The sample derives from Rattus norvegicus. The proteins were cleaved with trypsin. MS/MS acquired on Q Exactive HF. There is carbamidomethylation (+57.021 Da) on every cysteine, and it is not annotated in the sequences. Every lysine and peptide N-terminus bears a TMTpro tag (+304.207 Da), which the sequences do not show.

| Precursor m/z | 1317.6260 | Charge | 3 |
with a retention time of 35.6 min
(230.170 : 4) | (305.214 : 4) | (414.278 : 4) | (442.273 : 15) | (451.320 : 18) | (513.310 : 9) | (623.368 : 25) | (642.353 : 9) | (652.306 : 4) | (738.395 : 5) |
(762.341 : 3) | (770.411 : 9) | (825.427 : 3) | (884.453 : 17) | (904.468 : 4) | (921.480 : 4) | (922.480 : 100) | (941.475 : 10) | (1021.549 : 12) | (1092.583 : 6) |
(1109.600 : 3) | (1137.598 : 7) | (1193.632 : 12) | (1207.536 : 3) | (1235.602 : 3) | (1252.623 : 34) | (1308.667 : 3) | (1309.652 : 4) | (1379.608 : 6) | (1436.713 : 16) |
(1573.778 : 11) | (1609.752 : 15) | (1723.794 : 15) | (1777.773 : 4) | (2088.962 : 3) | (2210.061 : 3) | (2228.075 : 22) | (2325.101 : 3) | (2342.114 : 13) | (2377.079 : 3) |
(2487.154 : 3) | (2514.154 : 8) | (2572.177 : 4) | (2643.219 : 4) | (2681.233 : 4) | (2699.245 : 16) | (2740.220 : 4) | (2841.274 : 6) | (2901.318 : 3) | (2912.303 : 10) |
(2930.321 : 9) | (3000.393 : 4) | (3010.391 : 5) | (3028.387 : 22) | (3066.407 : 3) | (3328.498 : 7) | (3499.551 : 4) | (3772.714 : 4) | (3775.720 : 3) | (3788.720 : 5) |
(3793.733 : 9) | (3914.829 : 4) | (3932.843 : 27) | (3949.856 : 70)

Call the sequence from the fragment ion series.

The precursor has m/z 1317.6260 and charge 3+, which gives a neutral mass of 3949.856 Da.

y ladder from the C-terminus, baseline water + proton = 19.018:
y1 451.320: +432.302 = K(+304.21)
y3 623.368: +172.048 = possibly D + G
y4 738.395: +115.027 = D
y5 825.427: +87.032 = S
y6 922.480: +97.053 = P
y7 1021.549: +99.069 = V
y8 1092.583: +71.034 = A
y9 1193.632: +101.049 = T
y10 1308.667: +115.035 = D
y 1436.713: +128.046 = possibly Q, or A + G
y 1573.778: +137.065 = H
y 2228.075: +654.297 = unidentified residues
y 2342.114: +114.039 = N
y 2514.154: +172.040 = possibly D + G
y 2699.245: +185.091 = possibly A + N, or G + Q
y 3010.391: +311.146 = unidentified residues
From the last y ion to the intact peptide (MH+): 940.47 = unidentified residues

Starting from a proton (1.007), the b series reads from the N-terminus:
b1 442.273: +441.266 = H with the terminal +304.21
b2 513.310: +71.037 = A
b3 642.353: +129.043 = E
b4 770.411: +128.058 = Q
b5 884.453: +114.042 = N
b6 941.475: +57.022 = G
b8 1137.598: +196.123 = possibly P + V
b9 1252.623: +115.025 = D
b10 1309.652: +57.029 = G
b 1609.752: +300.100 = unidentified residues
b 1723.794: +114.042 = N
b 2572.177: +848.383 = unidentified residues
b 2643.219: +71.042 = A
b 2930.321: +287.102 = unidentified residues
b 3328.498: +398.177 = unidentified residues
From the end of the b ladder to the whole peptide (MH+, less water): 604.35 = unidentified residues

b 1309.652 plus y 2514.154 differs from the neutral mass plus two protons by 128.06 = Q
b 2572.177 plus y 1436.713 differs from the neutral mass plus two protons by 57.02 = G

These steps get as far as HAEQNG(196.123 Da)DGQ(172.040 Da)N(654.297 Da)HGADTAVPSD(172.048 Da)K, leaving the gaps open.

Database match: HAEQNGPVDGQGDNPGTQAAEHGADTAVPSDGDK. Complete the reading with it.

PV weighs 196.121, for the gap of 196.123.
GD weighs 172.048, for the gap of 172.040.
PGTQAAE weighs 654.297, for the gap of 654.297.
GD weighs 172.048, for the gap of 172.048.
Peptide mass: 3949.856 Da (calculated).

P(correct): 99%
Peak assignments:
ion	m/z
y(1)	451.32
y(3)	623.37
y(4)	738.40
y(5)	825.43
y(6)	922.48
y(7)	1021.55
y(8)	1092.58
y(9)	1193.63
y(10)	1308.67
y(12)	1436.71
y(13)	1573.78
y(20)	2228.08
y(21)	2342.11
y(23)	2514.15
y(25)	2699.25
y(28)	3010.39
b(1)	442.27
b(2)	513.31
b(3)	642.35
b(4)	770.41
b(5)	884.45
b(6)	941.48
b(8)	1137.60
b(9)	1252.62
b(10)	1309.65
b(13)	1609.75
b(14)	1723.79
b(23)	2572.18
b(24)	2643.22
b(27)	2930.32
b(31)	3328.50
y(6)-H2O	904.47
y(20)-H2O	2210.06
y(21)-NH3	2325.10
y(25)-H2O	2681.23
b(9)-NH3	1235.60
b(18)-H2O	2088.96
b(25)-H2O	2740.22
b(26)-H2O	2841.27
b(27)-H2O	2912.30
a(1)	414.28
a(8)	1109.60
whole tag	305.21